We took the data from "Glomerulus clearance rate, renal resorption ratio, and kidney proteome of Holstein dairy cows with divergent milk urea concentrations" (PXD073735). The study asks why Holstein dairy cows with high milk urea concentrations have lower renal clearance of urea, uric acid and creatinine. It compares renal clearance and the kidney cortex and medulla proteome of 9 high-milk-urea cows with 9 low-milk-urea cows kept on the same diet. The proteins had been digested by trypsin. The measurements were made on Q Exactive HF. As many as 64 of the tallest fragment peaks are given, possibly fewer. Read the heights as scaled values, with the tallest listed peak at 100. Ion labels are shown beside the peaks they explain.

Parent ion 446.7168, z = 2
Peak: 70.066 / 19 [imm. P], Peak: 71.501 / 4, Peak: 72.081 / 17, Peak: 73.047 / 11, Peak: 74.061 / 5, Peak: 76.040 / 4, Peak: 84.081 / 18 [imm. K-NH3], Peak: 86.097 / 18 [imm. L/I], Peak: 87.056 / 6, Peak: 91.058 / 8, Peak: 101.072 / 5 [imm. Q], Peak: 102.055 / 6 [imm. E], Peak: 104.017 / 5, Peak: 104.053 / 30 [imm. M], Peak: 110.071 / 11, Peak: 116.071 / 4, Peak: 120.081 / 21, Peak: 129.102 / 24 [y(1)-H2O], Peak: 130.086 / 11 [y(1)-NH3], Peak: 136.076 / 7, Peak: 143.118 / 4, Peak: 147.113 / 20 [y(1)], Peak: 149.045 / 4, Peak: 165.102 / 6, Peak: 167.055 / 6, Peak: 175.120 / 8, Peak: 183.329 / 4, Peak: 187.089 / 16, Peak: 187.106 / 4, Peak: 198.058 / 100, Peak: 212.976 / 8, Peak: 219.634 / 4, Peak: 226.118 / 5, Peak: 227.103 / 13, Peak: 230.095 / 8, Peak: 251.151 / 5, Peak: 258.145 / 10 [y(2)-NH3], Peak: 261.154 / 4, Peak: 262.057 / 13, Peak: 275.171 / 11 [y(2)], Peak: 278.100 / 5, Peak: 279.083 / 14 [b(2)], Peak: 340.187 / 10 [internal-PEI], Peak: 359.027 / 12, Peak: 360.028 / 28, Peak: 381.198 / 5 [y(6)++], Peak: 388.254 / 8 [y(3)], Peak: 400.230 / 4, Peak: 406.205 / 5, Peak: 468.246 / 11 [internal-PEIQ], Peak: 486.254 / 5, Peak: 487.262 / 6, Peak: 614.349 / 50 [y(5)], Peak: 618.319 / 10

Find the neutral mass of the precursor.
Taking the proton mass 1.00728 off the m/z and then multiplying by 2 gives 891.419 Da.

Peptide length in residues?
It contains 7 residues.

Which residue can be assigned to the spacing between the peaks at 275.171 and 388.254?
The step is 113.083; leucine or isoleucine (L/I) has residue mass 113.084 and matches it.

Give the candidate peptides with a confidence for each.
1) MM[Oxidation]PEIQK (prob. 90%)
2) M[Oxidation]MPEIQK (prob. 5%)
The fragments leave the site open.